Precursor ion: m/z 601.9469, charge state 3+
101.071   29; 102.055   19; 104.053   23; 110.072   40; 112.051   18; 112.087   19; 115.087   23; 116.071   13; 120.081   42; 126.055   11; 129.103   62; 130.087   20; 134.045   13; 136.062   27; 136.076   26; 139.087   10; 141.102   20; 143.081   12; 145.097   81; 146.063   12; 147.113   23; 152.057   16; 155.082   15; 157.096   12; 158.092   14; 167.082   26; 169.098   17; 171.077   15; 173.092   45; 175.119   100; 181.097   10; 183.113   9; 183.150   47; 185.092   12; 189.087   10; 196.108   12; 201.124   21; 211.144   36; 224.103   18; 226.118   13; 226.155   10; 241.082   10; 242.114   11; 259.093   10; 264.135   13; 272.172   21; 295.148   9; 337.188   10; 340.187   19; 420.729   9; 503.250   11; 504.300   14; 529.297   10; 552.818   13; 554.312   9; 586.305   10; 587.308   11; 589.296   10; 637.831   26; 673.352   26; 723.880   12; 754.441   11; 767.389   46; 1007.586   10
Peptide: none found
Neutral mass: 1802.819 Da

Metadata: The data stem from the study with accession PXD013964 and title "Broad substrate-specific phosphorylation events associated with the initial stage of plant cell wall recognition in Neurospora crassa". Sample organism: Neurospora crassa. Experimental condition: strain: FGSC 2489; genotype: wild type; medium: Vogel's salts, pre-grown on 2% sucrose; treatment: D-glucose; dose: 2 mM; time: 2 minute; extract: IMAC phosphopeptide enrichment. The instrument in this experiment was Q Exactive.